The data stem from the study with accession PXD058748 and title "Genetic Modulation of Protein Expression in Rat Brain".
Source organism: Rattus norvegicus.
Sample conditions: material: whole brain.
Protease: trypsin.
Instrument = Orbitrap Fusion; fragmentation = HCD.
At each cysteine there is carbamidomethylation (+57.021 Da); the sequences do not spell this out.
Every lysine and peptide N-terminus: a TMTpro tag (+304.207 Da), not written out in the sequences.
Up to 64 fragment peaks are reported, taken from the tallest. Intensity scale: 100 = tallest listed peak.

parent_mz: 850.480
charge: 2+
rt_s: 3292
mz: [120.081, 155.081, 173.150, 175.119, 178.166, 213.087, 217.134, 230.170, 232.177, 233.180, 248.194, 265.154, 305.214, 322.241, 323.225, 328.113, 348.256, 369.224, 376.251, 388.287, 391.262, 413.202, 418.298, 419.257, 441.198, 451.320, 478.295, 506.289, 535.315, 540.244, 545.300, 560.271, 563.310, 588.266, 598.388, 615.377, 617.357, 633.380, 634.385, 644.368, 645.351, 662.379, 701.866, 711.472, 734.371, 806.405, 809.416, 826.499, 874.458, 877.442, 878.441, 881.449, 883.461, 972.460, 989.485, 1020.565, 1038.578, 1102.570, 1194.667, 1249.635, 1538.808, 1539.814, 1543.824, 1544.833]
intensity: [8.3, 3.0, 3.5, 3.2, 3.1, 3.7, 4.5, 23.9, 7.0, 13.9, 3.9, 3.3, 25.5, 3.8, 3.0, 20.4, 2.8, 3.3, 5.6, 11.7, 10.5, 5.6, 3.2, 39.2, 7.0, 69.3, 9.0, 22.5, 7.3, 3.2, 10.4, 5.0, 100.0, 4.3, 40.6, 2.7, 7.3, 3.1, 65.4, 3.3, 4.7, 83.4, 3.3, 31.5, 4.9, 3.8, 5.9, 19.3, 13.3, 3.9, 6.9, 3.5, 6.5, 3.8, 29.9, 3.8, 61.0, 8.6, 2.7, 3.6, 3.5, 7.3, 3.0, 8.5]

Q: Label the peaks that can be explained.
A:
m/z 451.32: y1
m/z 598.39: y2
m/z 711.47: y3
m/z 826.50: y4
m/z 1038.58: y6
m/z 1194.67: y8
m/z 419.26: b1
m/z 506.29: b2
m/z 563.31: b3
m/z 662.38: b4
m/z 874.46: b6
m/z 989.49: b7
m/z 1102.57: b8
m/z 1249.64: b9
m/z 1020.57: y6-H2O
m/z 545.30: b3-H2O
m/z 644.37: b4-H2O
m/z 645.35: b4-NH3
m/z 972.46: b7-NH3
m/z 391.26: a1
m/z 478.30: a2
m/z 535.32: a3
m/z 634.39: a4
m/z 213.09: internal-PD
m/z 328.11: internal-PDD
m/z 441.20: internal-PDDI
m/z 588.27: internal-PDDIF
m/z 120.08: imm F
m/z 305.21: cleaved tag

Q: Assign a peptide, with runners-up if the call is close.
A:
1) NSGVPDDIFK, 99%

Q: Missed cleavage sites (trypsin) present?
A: The peptide contains none.

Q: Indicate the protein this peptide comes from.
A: Protein flightless-1 homolog (Flii, Q5RKI5), residues 93 to 102.

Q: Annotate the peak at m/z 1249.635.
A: The annotation at m/z 1249.635 is b9, which stands for the first 9 residues (NSGVPDDIF), charge 1+.

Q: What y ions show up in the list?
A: y1, y2, y3, y4, y6 and y8.